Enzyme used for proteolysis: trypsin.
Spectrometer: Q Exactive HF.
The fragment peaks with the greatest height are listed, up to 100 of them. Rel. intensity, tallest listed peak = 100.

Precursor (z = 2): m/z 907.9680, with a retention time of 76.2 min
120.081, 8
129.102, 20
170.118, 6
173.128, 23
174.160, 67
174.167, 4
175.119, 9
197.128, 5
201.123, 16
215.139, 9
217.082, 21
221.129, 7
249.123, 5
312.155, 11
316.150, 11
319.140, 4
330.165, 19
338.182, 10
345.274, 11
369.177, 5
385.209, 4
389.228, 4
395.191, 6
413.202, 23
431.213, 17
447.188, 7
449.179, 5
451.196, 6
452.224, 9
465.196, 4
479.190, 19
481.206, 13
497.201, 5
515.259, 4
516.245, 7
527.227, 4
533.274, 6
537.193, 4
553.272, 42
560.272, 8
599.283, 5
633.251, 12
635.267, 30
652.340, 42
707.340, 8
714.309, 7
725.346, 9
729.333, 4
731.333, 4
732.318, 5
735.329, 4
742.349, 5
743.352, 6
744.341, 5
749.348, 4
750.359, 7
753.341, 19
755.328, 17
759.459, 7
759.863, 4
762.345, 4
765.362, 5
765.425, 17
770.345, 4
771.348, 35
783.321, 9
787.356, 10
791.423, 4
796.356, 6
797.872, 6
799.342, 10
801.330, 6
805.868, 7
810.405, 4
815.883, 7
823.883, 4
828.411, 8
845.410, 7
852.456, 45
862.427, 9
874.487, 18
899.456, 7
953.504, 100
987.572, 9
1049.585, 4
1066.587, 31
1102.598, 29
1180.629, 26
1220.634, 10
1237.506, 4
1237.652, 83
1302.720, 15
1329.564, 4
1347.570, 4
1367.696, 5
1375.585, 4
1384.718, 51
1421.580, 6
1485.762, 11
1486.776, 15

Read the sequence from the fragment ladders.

The neutral mass of the precursor (m/z 907.9680, 2+) is 1813.921 Da.

From a start of water plus a proton (19.018), the y ions read from the C-terminal end:
y1 175.119: +156.101 = R
y2 338.182: +163.063 = Y
y3 452.224: +114.042 = N
y4 553.272: +101.048 = T
y5 652.340: +99.068 = V
y6 765.425: +113.085 = L/I
y7 852.456: +87.031 = S
y8 953.504: +101.048 = T
y9 1066.587: +113.083 = L/I
y10 1180.629: +114.042 = N
y11 1237.652: +57.023 = G
y12 1384.718: +147.066 = F
y13 1485.762: +101.044 = T
Last y -> MH+ (whole peptide): 329.17 = a stretch that the mass alone does not identify

b ladder (N-terminus first), start = proton (1.007):
b2 217.082: +216.075 = a gap that may be D + T, or E + S (this step gives no order)
b3 330.165: +113.083 = L/I
b4 431.213: +101.048 = T
b? 749.348: +318.135 = a stretch that the mass alone does not identify
b? 862.427: +113.079 = L/I

Together the steps give <216.075>LTFGNLTSLVTNYR, with each open stretch written as its mass. Any L could be I.

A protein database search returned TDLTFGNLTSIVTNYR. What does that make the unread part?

TD weighs 216.075, for the gap of 216.075.
Whole peptide: calculated 1813.921 Da, measured 1813.921.

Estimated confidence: 99%
Explained peaks: 120.081 immonium F, 173.128 internal-SI-CO, 175.119 y1, 197.128 internal-LT-H2O, 201.123 internal-SI, 215.139 internal-LT, 217.082 b2, 221.129 internal-TF-CO, 249.123 internal-TF, 312.155 b3-H2O, 319.140 internal-FGN, 330.165 b3, 338.182 y2, 413.202 b4-H2O, 431.213 b4, 452.224 y3, 553.272 y4, 560.272 b5-H2O, 652.340 y5, 731.333 b7-H2O, 732.318 b7-NH3, 749.348 b7, 765.425 y6, 791.423 y14-NH3++, 845.410 b8-NH3, 852.456 y7, 862.427 b8, 899.456 parent-NH3++, 953.504 y8, 1066.587 y9, 1180.629 y10, 1220.634 y11-NH3, 1237.652 y11, 1367.696 y12-NH3, 1384.718 y12, 1485.762 y13, 1486.776 y13 13C